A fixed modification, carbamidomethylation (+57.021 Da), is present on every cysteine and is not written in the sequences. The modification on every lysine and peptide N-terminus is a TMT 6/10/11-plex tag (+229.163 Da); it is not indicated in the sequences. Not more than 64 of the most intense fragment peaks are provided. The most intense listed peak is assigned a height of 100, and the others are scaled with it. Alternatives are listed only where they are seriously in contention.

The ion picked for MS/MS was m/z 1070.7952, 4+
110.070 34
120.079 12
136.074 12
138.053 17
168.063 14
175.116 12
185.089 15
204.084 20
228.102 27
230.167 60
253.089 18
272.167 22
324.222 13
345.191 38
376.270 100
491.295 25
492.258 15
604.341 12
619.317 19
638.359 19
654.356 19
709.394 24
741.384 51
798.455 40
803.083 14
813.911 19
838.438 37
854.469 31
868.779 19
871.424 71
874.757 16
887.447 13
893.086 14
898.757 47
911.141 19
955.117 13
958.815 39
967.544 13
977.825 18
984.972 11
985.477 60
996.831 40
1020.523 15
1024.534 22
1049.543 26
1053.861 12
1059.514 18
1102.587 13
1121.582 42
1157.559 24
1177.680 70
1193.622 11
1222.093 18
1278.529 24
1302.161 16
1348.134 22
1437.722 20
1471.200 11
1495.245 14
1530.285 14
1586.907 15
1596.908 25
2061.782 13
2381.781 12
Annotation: {"y1": 376.270, "y2": 491.295, "y3": 654.356, "y4": 741.384, "y5": 854.469, "y6": 967.544, "y8": 1177.680, "y12": 1586.907, "b1": 345.191, "b2": 492.258, "b8": 1059.514, "b13^2": 813.911, "b14^2": 871.424, "b16^2": 985.477, "b20^2": 1157.559, "b23^3": 898.757, "internal SP": 185.089, "internal HD": 253.089, "internal PLL": 324.222, "imm(H)": 110.070, "imm(F)": 120.079, "imm(Y)": 136.074, "cleaved tag": 230.167}
Candidates: {"DFPIANGDRQSPVDIDTATAQHDPALQPLLISYDK": 0.90}
Modifications: only the fixed ones | Formula: C184[13C]8H301N47[15N]2O61 | Monoisotopic mass: 4279.2167 Da | Error: -15.2 ppm | Matched intensity: 49% | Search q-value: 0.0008 | Observed mass: 4279.152 Da

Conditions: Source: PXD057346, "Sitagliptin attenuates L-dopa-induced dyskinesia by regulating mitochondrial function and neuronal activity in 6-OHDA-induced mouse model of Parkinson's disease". The material is from Mus musculus. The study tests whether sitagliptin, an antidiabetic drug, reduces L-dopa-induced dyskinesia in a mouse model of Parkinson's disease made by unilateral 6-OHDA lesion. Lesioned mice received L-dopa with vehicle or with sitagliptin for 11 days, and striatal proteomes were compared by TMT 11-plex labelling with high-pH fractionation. Recorded for this sample: run type: fraction series; material: striatum; mixed conditions: vehicle + L-dopa and sitagliptin + L-dopa; fraction: fraction 01. The proteins underwent trypsin digestion. Mass spectrometer Orbitrap Exploris 240, fragmentation HCD.